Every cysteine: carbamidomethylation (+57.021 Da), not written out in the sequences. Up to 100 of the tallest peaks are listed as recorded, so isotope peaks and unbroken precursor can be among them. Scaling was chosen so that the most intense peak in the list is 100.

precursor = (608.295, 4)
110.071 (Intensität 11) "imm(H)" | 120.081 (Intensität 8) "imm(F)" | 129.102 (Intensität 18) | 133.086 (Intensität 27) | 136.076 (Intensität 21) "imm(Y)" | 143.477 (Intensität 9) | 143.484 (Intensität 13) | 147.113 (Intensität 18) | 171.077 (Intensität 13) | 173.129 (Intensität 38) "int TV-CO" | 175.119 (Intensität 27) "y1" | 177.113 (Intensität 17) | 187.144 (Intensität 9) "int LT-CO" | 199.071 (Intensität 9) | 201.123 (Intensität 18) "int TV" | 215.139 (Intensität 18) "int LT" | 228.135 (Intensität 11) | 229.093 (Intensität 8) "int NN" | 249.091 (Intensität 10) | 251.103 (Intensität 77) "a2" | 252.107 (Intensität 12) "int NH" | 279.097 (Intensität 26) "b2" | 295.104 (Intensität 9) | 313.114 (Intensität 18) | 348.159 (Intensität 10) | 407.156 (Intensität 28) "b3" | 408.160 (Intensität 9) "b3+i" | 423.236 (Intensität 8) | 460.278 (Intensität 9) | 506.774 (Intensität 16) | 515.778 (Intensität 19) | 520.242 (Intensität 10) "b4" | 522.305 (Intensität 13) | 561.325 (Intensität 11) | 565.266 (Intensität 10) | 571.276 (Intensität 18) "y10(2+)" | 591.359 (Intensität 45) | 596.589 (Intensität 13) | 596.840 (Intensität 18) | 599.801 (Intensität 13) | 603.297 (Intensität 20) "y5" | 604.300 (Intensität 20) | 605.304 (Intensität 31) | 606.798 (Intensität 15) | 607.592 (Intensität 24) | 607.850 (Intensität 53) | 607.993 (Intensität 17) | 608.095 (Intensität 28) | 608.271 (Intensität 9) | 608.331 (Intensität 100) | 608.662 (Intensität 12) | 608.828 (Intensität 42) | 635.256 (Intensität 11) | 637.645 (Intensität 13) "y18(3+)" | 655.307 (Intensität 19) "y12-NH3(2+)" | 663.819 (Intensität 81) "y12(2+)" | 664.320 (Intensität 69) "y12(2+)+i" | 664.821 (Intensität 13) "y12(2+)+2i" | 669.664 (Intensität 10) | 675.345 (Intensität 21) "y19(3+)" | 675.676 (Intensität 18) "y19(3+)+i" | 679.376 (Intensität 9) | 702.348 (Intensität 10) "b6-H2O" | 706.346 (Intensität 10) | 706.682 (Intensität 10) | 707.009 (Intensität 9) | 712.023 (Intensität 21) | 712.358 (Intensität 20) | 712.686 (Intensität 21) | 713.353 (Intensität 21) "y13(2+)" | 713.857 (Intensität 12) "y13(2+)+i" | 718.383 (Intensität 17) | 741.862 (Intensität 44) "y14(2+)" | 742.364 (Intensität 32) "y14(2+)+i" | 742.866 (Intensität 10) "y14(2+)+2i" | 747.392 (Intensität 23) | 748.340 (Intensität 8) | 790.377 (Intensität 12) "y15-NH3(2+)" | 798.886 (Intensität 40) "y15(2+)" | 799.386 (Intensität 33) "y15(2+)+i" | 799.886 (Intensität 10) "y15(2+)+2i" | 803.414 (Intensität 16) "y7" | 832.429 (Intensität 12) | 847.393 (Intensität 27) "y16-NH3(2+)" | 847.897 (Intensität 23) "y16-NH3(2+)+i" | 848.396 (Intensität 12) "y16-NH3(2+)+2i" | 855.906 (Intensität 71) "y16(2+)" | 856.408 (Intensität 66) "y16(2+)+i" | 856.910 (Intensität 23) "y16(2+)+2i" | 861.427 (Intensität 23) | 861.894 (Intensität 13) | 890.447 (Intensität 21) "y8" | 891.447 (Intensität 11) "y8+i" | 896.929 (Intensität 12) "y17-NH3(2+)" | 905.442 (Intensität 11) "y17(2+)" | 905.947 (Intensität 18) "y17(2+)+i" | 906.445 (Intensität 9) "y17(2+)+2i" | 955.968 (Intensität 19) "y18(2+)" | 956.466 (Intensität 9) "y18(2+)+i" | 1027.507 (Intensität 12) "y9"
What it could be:
* DYQLTVNNGVNANHSSIGSFHR | high
Mods: none | Monoisotopic mass: 2429.1472 Da | Bonds covered: 15 of 21 | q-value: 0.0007 | Observed mass: 2429.151 Da

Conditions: Proteins were proteolysed with trypsin. Instrument: Orbitrap Ascend.